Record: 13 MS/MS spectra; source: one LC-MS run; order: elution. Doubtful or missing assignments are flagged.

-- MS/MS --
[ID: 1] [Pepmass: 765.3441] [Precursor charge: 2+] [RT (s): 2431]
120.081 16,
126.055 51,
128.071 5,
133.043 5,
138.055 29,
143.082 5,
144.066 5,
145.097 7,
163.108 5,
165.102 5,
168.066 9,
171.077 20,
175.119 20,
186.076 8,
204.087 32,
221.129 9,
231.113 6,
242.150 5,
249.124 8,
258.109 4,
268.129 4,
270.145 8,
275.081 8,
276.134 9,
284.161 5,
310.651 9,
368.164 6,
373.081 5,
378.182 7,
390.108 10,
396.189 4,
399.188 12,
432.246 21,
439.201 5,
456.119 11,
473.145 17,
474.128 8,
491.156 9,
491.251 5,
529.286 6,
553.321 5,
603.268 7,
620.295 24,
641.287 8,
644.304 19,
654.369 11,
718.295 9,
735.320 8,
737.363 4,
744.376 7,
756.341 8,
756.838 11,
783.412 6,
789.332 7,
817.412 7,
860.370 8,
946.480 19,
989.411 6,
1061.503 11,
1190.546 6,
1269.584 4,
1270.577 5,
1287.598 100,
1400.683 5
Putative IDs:
- FTFQEAAN(deam)EC(cam)RR [99%]
Calculated mass: 1528.6729 Da | Error: +0.5 ppm | Precursor neutral mass: 1528.674 Da
Peak assignments: 620.295 = y4, 175.119 = y1, 120.081 = F immonium, 756.838 = prec-NH3++, 221.129 = a2, 718.295 = y5-NH3, 756.341 = prec-H2O++, 860.370 = y7-NH3, 641.287 = y10++, 249.124 = b2, 735.320 = y5, 603.268 = y4-NH3, 378.182 = b3-H2O, 789.332 = y6-NH3, 231.113 = b2-H2O, 989.411 = y8-NH3, 491.251 = y3, 133.043 = C(cam) immonium, 439.201 = y7++, 396.189 = b3, 258.109 = internal-AAN(deam)

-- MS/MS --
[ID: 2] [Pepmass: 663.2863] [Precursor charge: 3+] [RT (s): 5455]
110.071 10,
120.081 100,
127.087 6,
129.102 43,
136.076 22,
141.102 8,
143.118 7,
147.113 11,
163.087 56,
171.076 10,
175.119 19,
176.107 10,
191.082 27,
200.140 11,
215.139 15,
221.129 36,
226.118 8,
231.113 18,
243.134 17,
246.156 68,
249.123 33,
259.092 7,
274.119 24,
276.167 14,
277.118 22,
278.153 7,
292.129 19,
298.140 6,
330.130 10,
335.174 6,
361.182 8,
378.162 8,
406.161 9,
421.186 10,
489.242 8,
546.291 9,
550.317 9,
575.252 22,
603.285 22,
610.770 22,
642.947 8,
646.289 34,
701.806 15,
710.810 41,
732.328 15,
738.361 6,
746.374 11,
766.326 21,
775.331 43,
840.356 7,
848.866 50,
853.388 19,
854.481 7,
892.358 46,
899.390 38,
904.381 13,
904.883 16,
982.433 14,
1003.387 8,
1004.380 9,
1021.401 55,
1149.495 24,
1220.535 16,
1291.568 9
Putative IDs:
- (carb)-FTFEEAAKEC(cam)ENQDAR [85%]
Calculated mass: 1986.8378 Da | Error: -0.4 ppm | Precursor neutral mass: 1986.837 Da
Peak assignments: 120.081 = F immonium, 246.156 = y2, 163.087 = a1, 1021.401 = y8, 848.866 = y14++, 892.358 = y7, 775.331 = y13++, 710.810 = y12++, 899.390 = y15++, 221.129 = internal-TF-CO, 646.289 = y11++, 249.123 = internal-TF, 191.082 = b1, 274.119 = b2-H2O, 1149.495 = y9, 610.770 = y10++, 603.285 = y5, 575.252 = y9++, 277.118 = internal-FE, 766.326 = y13-H2O++, 292.129 = b2, 175.119 = y1, 231.113 = internal-TF-H2O, 1220.535 = y10, 701.806 = y12-H2O++, 732.328 = y6, 200.140 = internal-AK, 421.186 = b3-H2O, 330.130 = internal-EEA, 406.161 = internal-FEE, 1291.568 = y11, 1004.380 = y8-NH3, 361.182 = y3, 489.242 = y4, 1003.387 = y8-H2O, 840.356 = y14-NH3++, 259.092 = internal-EE

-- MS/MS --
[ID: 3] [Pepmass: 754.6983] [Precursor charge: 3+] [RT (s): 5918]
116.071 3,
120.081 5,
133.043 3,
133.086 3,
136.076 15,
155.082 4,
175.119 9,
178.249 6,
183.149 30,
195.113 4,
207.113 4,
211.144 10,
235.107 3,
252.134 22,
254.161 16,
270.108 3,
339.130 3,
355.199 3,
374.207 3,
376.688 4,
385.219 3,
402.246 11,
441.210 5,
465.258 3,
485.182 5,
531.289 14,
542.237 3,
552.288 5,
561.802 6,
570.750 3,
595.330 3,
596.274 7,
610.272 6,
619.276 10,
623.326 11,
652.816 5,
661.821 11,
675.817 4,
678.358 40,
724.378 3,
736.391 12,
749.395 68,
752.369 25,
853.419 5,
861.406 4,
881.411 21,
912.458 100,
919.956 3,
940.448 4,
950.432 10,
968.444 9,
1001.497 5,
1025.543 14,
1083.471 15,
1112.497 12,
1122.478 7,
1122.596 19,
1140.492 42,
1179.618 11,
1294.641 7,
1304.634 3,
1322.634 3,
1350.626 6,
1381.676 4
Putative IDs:
- PRPNSAEESNGPIYAFENLR at M+1 [90%]
Calculated mass: 2260.0873 Da | Precursor neutral mass: 2261.073 Da (M+1 peak)
Peak assignments: 912.458 = y7, 749.395 = y6, 678.358 = y5, 183.149 = internal-PI-CO, 752.369 = b7, 881.411 = b8, 1122.596 = y9, 254.161 = b2, 136.076 = Y immonium, 1025.543 = y8, 531.289 = y4, 1179.618 = y10, 623.326 = b6, 402.246 = y3, 950.432 = b9-H2O, 211.144 = internal-PI, 968.444 = b9, 175.119 = y1, 1122.478 = b11-NH3, 610.272 = b12-NH3++, 561.802 = y9++, 441.210 = b8++, 552.288 = b5, 853.419 = a8, 120.081 = F immonium, 376.688 = b7++, 155.082 = internal-GP, 940.448 = a9, 207.113 = internal-YA-CO, 374.207 = internal-PIY, 235.107 = internal-YA, 595.330 = a6, 724.378 = a7, 465.258 = b4, 385.219 = y3-NH3

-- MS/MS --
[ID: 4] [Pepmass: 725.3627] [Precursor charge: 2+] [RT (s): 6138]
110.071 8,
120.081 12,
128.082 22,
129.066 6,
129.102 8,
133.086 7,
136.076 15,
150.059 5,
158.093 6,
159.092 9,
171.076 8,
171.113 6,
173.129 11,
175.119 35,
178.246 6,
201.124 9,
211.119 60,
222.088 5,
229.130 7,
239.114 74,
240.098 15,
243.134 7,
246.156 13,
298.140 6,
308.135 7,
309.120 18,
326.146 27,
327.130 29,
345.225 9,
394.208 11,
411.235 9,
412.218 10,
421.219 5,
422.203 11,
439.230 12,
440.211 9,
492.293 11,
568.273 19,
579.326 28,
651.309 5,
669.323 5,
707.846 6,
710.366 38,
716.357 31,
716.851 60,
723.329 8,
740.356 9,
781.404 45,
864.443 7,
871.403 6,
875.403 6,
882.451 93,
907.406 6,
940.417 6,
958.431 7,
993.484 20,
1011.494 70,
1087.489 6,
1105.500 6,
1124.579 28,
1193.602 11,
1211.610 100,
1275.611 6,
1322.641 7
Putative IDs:
- QQS(-h2o)LETAMSFVAR [40%]
Precursor neutral mass: 1448.711 Da
Peak assignments: 882.451 = y8, 239.114 = b2-H2O, 1011.494 = y9, 716.851 = prec-NH3++, 781.404 = y7, 710.366 = y6, 175.119 = y1, 716.357 = prec-H2O++, 1124.579 = y10, 579.326 = y5, 326.146 = b3, 993.484 = y9-H2O, 568.273 = b5, 309.120 = b3-NH3, 240.098 = b2-NH3, 246.156 = y2, 439.230 = b4, 120.081 = F immonium, 492.293 = y4, 422.203 = b4-NH3, 1193.602 = y11, 345.225 = y3, 411.235 = a4, 740.356 = b7, 723.329 = b7-NH3, 229.130 = a2, 958.431 = b9, 243.134 = internal-LE, 864.443 = y8-H2O, 308.135 = b3-H2O, 1087.489 = b10-H2O, 1275.611 = b12, 158.093 = y1-NH3, 940.417 = b9-H2O, 871.403 = b8, 1105.500 = b10, 171.113 = internal-VA, 669.323 = b6, 651.309 = b6-H2O, 421.219 = b4-H2O

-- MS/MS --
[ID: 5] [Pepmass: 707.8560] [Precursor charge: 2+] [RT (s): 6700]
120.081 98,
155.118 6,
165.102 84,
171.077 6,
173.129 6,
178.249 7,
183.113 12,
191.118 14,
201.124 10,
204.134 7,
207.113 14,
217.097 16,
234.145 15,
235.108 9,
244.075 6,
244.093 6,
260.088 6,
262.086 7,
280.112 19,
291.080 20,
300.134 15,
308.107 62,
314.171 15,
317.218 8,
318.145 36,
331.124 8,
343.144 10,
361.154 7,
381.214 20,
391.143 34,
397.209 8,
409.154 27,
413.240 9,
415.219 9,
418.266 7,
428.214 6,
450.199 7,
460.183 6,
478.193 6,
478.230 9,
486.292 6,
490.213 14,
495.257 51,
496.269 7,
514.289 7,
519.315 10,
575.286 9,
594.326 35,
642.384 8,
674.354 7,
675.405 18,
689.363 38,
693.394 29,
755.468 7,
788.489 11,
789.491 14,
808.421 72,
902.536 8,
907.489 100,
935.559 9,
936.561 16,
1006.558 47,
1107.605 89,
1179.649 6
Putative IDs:
- FC(cam)TVVDVVNFSK [99%]
Calculated mass: 1413.6962 Da | Error: +0.9 ppm | Precursor neutral mass: 1413.697 Da | Peptide ends: one end was not made by the enzyme
Peak assignments: 907.489 = y8, 120.081 = F immonium, 1107.605 = y10, 808.421 = y7, 308.107 = b2, 495.257 = y4, 1006.558 = y9, 594.326 = y5, 391.143 = b3-H2O, 693.394 = y6, 409.154 = b3, 381.214 = y3, 280.112 = a2, 217.097 = internal-FS-H2O, 234.145 = y2, 314.171 = internal-VVD, 490.213 = b4-H2O, 207.113 = internal-FS-CO, 183.113 = internal-TV-H2O, 201.124 = internal-TV, 343.144 = internal-C(cam)TV-H2O, 415.219 = internal-TVVD, 413.240 = internal-VVDV, 235.108 = internal-FS, 478.230 = y4-NH3, 262.086 = internal-C(cam)T, 361.154 = internal-C(cam)TV, 173.129 = internal-TV-CO, 244.075 = internal-C(cam)T-H2O, 428.214 = internal-DVVN

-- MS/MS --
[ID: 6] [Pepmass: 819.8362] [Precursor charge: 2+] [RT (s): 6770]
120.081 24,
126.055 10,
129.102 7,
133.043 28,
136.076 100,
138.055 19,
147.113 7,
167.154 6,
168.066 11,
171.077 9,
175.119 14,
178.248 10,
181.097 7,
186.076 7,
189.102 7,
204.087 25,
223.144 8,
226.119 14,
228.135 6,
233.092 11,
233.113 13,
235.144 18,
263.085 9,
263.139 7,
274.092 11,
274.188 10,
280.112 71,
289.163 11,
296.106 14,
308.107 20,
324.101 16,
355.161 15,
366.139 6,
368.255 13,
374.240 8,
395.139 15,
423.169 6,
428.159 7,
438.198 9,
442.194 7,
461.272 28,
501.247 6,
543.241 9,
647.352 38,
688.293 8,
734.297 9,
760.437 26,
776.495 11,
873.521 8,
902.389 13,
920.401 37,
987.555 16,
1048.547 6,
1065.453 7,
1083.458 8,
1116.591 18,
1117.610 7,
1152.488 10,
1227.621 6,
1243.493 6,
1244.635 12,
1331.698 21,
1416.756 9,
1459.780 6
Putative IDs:
- SPQETYDVYC(cam)YVD [90%]
Calculated mass: 1637.6556 Da | Error: +1.4 ppm | Precursor neutral mass: 1637.658 Da | Peptide ends: one end was not made by the enzyme
Peak assignments: 136.076 = Y immonium, 920.401 = b8, 133.043 = C(cam) immonium, 355.161 = internal-PQE, 902.389 = b8-H2O, 233.113 = y2, 734.297 = internal-PQETYD, 543.241 = b5, 1083.458 = b9, 688.293 = b6-H2O, 442.194 = b4, 1065.453 = b9-H2O, 423.169 = internal-VYC(cam), 1243.493 = b10

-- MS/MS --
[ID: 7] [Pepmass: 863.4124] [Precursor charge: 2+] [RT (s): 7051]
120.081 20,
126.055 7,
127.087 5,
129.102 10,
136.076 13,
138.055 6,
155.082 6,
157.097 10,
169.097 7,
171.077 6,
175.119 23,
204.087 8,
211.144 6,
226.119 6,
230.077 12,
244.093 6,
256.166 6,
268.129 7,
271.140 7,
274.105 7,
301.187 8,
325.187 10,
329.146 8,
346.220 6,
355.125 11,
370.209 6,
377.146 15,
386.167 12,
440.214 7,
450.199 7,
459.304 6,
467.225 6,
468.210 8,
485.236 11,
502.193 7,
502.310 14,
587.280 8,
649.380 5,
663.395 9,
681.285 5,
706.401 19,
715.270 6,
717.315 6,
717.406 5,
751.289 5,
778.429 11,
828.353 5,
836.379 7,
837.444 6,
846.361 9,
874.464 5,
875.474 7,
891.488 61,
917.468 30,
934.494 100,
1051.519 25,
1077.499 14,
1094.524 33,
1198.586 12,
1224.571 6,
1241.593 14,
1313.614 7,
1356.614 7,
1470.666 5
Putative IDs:
- VGVNDFC(cam)PMGFGVK(carb)R [90%]
Calculated mass: 1724.8127 Da | Error: -1.4 ppm | Precursor neutral mass: 1724.810 Da
Peak assignments: 934.494 = y8, 1094.524 = y9, 917.468 = y8-NH3, 175.119 = y1, 120.081 = F immonium, 706.401 = y6, 377.146 = internal-NDF, 502.310 = y4, 1241.593 = y10, 1077.499 = y9-NH3, 386.167 = internal-GVND, 230.077 = internal-ND, 485.236 = b5, 129.102 = a2, 157.097 = b2, 329.146 = internal-VND, 468.210 = b5-NH3, 271.140 = internal-GVN, 1356.614 = y11, 467.225 = b5-H2O, 370.209 = b4, 1224.571 = y10-NH3, 346.220 = y2, 837.444 = y7, 256.166 = b3, 649.380 = y5, 1470.666 = y12

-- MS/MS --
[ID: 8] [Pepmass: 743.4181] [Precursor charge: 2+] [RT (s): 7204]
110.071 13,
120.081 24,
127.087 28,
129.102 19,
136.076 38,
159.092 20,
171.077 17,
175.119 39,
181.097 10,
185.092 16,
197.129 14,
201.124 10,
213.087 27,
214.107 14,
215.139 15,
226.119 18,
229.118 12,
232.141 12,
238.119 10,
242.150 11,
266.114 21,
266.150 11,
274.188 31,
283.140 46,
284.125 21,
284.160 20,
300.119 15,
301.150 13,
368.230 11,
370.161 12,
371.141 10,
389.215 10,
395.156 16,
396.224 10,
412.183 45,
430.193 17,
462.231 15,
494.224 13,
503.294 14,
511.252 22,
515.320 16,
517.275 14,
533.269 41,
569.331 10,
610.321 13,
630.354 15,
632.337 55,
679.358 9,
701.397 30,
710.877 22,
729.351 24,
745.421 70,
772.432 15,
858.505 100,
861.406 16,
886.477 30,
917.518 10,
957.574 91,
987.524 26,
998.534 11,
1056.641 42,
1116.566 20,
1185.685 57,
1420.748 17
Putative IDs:
- EK(carb)EVVLLVATEGR [75%]
- (carb)-EKEVVLLVATEGR [15%]
Precursor neutral mass: 1484.822 Da
Peak assignments (first sequence): 858.505 = y8, 957.574 = y9, 745.421 = y7, 1185.685 = y11, 632.337 = y6, 283.140 = b2-H2O, 412.183 = b3-H2O, 1056.641 = y10, 533.269 = y5, 175.119 = y1, 511.252 = b4-H2O, 284.125 = b2-NH3, 430.193 = b3, 462.231 = y4, 610.321 = b5-H2O, 301.150 = b2, 232.141 = y2, 229.118 = internal-EV, 201.124 = internal-EV-CO

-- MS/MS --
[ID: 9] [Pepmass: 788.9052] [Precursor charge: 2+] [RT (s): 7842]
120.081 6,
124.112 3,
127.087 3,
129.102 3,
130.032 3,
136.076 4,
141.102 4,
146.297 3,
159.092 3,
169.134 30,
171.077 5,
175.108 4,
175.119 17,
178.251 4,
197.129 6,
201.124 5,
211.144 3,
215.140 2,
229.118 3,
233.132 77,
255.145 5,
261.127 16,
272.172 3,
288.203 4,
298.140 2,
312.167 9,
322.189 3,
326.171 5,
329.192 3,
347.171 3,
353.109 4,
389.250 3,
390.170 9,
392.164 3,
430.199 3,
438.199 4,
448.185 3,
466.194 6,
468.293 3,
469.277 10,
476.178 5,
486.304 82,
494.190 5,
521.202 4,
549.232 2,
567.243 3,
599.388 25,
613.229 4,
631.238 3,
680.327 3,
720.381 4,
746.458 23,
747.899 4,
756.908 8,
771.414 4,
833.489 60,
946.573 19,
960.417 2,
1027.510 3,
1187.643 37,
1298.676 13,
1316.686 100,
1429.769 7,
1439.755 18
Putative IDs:
- M(ox)IEN(-nh3)GSLSFLPTLR [70%]
Precursor neutral mass: 1575.796 Da
Peak assignments: 1316.686 = y12, 486.304 = y4, 233.132 = a2, 833.489 = y7, 1187.643 = y11, 599.388 = y5, 746.458 = y6, 946.573 = y8, 175.119 = y1, 261.127 = b2, 1298.676 = y12-H2O, 469.277 = y4-NH3, 390.170 = b3, 756.908 = prec-CH4SO++, 1429.769 = y13, 197.129 = b2-CH4SO, 120.081 = F immonium, 326.171 = b3-CH4SO, 201.124 = internal-SL, 613.229 = b6-H2O, 288.203 = y2, 631.238 = b6, 567.243 = b6-CH4SO, 1027.510 = b10-CH4SO, 468.293 = y4-H2O, 389.250 = y3, 680.327 = b7-CH4SO, 211.144 = internal-LP, 960.417 = b9-H2O, 215.140 = internal-TL

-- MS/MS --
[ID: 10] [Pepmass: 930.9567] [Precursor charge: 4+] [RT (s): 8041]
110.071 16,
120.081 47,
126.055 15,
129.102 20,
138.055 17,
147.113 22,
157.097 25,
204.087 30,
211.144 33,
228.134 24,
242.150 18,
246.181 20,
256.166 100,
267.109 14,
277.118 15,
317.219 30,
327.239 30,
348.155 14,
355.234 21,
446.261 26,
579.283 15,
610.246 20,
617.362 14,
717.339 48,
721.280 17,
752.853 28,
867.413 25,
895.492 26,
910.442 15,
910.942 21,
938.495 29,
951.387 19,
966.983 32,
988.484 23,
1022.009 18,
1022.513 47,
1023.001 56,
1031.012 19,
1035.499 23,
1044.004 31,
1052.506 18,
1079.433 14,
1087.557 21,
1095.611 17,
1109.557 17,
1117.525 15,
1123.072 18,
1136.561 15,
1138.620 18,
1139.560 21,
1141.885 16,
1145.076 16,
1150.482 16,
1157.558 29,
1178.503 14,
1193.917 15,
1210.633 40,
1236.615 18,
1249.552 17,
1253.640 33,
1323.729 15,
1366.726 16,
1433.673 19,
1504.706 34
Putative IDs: none found
Precursor neutral mass: 3719.798 Da

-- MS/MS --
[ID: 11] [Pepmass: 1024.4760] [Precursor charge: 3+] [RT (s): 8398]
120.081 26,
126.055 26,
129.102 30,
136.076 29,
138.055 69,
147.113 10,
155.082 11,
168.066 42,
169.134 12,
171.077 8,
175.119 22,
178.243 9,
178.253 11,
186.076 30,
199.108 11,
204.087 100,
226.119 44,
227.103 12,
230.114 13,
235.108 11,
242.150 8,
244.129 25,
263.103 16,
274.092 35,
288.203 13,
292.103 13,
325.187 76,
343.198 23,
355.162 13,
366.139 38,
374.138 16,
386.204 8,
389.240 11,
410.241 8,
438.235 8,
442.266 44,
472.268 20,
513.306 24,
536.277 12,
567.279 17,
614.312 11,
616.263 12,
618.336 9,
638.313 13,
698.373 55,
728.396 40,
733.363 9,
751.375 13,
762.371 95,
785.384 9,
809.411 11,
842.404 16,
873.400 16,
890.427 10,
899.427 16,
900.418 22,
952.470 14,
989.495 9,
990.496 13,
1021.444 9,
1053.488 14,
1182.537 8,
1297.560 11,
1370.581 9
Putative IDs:
- (cam)-VSVVANTPSGPVEAFDFDEYQPEM(ox)LEK [75%]
Precursor neutral mass: 3070.406 Da
Peak assignments: 762.371 = y6, 325.187 = b3-H2O, 698.373 = y6-CH4SO, 442.266 = b4, 226.119 = b2-H2O, 728.396 = b7, 129.102 = a1, 136.076 = Y immonium, 120.081 = F immonium, 244.129 = b2, 513.306 = b5, 343.198 = b3, 567.279 = internal-PSGPVE, 374.138 = internal-PEM(ox), 873.400 = y7-NH3, 263.103 = internal-FD, 952.470 = b10-NH3, 1053.488 = y8, 355.162 = internal-QPE, 536.277 = y4, 227.103 = internal-PE, 616.263 = internal-PEM(ox)LE, 199.108 = internal-TP, 389.240 = y3, 235.108 = internal-FD-CO, 155.082 = internal-GP, 1297.560 = y10, 147.113 = y1, 890.427 = y7, 989.495 = y8-CH4SO, 438.235 = internal-PSGPV, 1182.537 = y9, 386.204 = internal-VANT

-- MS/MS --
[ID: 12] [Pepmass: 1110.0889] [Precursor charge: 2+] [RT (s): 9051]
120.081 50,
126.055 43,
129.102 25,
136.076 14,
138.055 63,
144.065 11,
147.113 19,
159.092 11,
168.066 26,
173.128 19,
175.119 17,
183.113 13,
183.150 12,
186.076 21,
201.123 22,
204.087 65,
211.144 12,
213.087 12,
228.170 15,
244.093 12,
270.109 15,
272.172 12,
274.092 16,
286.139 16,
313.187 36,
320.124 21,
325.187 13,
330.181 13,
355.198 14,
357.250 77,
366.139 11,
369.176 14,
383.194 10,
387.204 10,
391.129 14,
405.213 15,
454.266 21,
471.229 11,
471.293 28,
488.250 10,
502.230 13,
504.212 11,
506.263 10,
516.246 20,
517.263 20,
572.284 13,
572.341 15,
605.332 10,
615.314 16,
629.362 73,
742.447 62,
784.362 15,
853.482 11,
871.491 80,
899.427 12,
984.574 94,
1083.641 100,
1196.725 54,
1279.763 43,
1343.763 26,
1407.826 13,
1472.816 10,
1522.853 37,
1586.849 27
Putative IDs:
- VTFN(deam)GLNQ(deam)M(ox)IVIELGTNPLK [55%]
- VTFN(deam)GLN(deam)QM(ox)IVIELGTNPLK [30%]
- VTFNGLNQ(deam)M(ox)IVIELGTNPLK at M+1 [5%]
Precursor neutral mass: 2218.163 Da
Peak assignments (first sequence): 1083.641 = y10, 984.574 = y9, 871.491 = y8, 357.250 = y3, 629.362 = y6, 742.447 = y7, 1196.725 = y11, 120.081 = F immonium, 1279.763 = y12-CH4SO, 1522.853 = y14-CH4SO, 471.293 = y4, 1586.849 = y14, 1343.763 = y12, 129.102 = y1-H2O, 201.123 = b2, 454.266 = y4-NH3, 320.124 = internal-FN(deam)G, 173.128 = a2, 147.113 = y1, 286.139 = internal-N(deam)GL, 615.314 = b6-H2O, 572.341 = y5, 391.129 = internal-NQ(deam)M(ox), 183.113 = b2-H2O, 502.230 = b5-H2O, 330.181 = b3-H2O, 325.187 = internal-NPL, 211.144 = internal-PL, 244.093 = internal-NQ(deam), 183.150 = internal-PL-CO, 853.482 = y8-H2O, 504.212 = internal-LNQ(deam)M(ox), 1472.816 = y13

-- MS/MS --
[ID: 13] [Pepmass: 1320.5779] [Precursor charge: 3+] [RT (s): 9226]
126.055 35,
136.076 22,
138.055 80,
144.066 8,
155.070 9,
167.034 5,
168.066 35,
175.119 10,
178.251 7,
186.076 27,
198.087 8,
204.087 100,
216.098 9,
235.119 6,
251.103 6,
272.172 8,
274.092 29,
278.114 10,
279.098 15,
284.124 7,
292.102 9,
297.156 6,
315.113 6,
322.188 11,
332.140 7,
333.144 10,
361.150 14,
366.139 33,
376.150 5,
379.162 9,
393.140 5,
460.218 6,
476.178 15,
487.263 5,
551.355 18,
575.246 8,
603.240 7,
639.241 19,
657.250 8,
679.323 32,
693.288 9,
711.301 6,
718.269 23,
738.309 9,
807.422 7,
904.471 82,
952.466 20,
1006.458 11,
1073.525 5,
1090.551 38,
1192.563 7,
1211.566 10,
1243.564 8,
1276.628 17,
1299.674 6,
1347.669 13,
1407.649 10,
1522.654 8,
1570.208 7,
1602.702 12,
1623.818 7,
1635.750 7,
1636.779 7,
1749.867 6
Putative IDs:
- YDYNTVPFNEDDPM(ox)SWTEDYLAWWPKPMEFR at M+1 [60%]
- YDYNTVPFNEDDP(ox)MSWTEDYLAWWPKPMEFR at M+1 [10%]
- YDYNTVPFN(deam)EDDPM(ox)SWTEDYLAWWPKPMEFR [10%]
Precursor neutral mass: 3958.712 Da (M+1 peak)
Peak assignments (first sequence): 904.471 = y7, 1090.551 = y8, 679.323 = y5, 718.269 = internal-PFNEDD, 136.076 = Y immonium, 639.241 = b5-H2O, 1276.628 = y9, 279.098 = b2, 361.150 = internal-YNT-H2O, 1347.669 = y10, 322.188 = y2, 175.119 = y1, 1211.566 = y19-CH4SO++, 379.162 = internal-YNT, 738.309 = b6-H2O, 1243.564 = y19++, 657.250 = b5, 807.422 = y6, 603.240 = internal-PFNED, 1623.818 = y12, 251.103 = a2, 393.140 = internal-DYN, 1073.525 = y8-NH3

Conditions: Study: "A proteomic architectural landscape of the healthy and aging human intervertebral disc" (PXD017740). The sample comes from Homo sapiens. Sample details: material: intervertebral disc; extract: 4M guanidine hydrochloride extract, tryptic peptides; fraction: high pH reversed-phase fraction 2. Proteins were proteolysed with trypsin. How were the spectra acquired? On Orbitrap Fusion Lumos, using HCD.